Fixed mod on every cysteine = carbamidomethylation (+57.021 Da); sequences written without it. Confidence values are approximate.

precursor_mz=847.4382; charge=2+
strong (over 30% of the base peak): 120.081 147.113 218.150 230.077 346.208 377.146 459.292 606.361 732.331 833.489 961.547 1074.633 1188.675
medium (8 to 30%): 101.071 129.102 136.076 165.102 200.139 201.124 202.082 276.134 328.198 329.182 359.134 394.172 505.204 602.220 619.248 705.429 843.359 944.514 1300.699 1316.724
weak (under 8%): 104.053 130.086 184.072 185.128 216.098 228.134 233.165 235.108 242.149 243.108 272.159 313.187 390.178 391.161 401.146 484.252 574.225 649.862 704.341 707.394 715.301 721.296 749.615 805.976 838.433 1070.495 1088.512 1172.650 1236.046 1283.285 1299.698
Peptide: NDFQNLQQVFLQAK picked at isotope +1 (0.90)
Modified residues: none | Elemental formula: C76H117N21O23 | Source protein: Collectin-12 (COLEC12, Q5KU26) | Protein positions: 239-252 | Precursor neutral mass: 1692.862 Da (M+1 peak)
Annotation: 147.113 y1; 218.150 y2; 346.208 y3; 459.292 y4; 606.361 y5; 705.429 y6; 833.489 y7; 961.547 y8; 1074.633 y9; 1188.675 y10; 1316.724 y11; 230.077 b2; 377.146 b3; 505.204 b4; 619.248 b5; 732.331 b6; 129.102 y1-H2O; 130.086 y1-NH3; 200.139 y2-H2O; 201.124 y2-NH3; 328.198 y3-H2O; 329.182 y3-NH3; 944.514 y8-NH3; 1299.698 y11-NH3; 359.134 b3-H2O; 602.220 b5-NH3; 715.301 b6-NH3; 843.359 b7-NH3; 1070.495 b9-NH3; 202.082 a2; 704.341 a6; 838.433 p-NH3²⁺; 228.134 internal NL; 242.149 internal LQ; 243.108 internal QN; 276.134 internal FQ; 313.187 internal LQA; 390.178 internal FQN; 391.161 internal DFQ; 484.252 internal QNLQ; 101.071 Imm-Q; 120.081 Imm-F; 1300.699 y11-NH3+i

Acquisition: The sample was sourced from Homo sapiens. Experimental condition: material: cells; strain: 143B.TK- and its rho0 derivative (mixed); method: SILAC labelling, Q Exactive; silac mix: rho0 cells versus parental 143B.TK- cells. The proteins were cleaved with trypsin. The spectra were recorded with HCD fragmentation.